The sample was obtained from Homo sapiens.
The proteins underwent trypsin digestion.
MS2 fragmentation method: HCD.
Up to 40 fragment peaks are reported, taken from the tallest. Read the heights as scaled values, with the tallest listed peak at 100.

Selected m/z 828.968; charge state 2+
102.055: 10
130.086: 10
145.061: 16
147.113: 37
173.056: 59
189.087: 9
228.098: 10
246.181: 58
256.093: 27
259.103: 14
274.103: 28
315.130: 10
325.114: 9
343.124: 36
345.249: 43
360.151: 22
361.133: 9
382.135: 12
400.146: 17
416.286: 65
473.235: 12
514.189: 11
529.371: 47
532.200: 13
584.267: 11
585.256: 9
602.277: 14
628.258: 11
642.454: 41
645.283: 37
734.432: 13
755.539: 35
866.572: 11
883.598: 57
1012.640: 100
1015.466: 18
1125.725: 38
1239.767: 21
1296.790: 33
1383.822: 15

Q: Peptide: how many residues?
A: Residues: 15.

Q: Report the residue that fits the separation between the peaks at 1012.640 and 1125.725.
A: Subtraction gives 113.085, which matches the residue mass of leucine or isoleucine (L/I) (113.084).

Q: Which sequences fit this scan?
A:
- (+43.01)-ETSGNLEQLLLAVVK, near certain

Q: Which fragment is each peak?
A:
* 147.113 = y1
* 246.181 = y2
* 345.249 = y3
* 416.286 = y4
* 529.371 = y5
* 642.454 = y6
* 755.539 = y7
* 883.598 = y8
* 1012.640 = y9
* 1125.725 = y10
* 1239.767 = y11
* 1296.790 = y12
* 1383.822 = y13
* 173.056 = b1
* 274.103 = b2
* 361.133 = b3
* 532.200 = b5
* 645.283 = b6
* 1015.466 = b9
* 130.086 = y1-NH3
* 866.572 = y8-NH3
* 256.093 = b2-H2O
* 343.124 = b3-H2O
* 400.146 = b4-H2O
* 514.189 = b5-H2O
* 628.258 = b6-NH3
* 145.061 = a1
* 189.087 = int(TS)
* 259.103 = int(SGN)
* 360.151 = int(TSGN)
* 102.055 = E immonium